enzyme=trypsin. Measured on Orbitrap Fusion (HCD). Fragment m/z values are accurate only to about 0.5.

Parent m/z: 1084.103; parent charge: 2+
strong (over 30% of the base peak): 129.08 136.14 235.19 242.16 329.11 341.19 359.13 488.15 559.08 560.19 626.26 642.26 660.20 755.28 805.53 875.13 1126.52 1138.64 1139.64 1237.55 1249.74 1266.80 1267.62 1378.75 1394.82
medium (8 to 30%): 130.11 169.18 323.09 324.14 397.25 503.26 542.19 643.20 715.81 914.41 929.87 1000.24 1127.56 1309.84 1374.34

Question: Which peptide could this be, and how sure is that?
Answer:
* [+42.0106]-STQEATLQQPLLQAIDLKK (99%)

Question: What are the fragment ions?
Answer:
503.26,y4
1138.64,y10
1266.80,y11 +Q
1394.82,y12 +Q
359.13,b3 +[+42.0106]-STQ
488.15,b4 +E
559.08,b5 +A
660.20,b6 +T
1126.52,b10
129.08,y1-H2O
341.19,b3-H2O
542.19,b5-NH3
642.26,b6-H2O
755.28,b7-H2O
1127.56,b10 isotope
1139.64,y10 isotope
1267.62,y11 isotope

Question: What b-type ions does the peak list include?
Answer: b3, b4, b5, b6 and b10.

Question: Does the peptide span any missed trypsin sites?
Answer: Missed after K18; count 1.

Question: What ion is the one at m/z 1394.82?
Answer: m/z 1394.82 represents y12, namely the last 12 residues (QQPLLQAIDLKK), charge 1+.

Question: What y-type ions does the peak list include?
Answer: y4, y10, y11 and y12.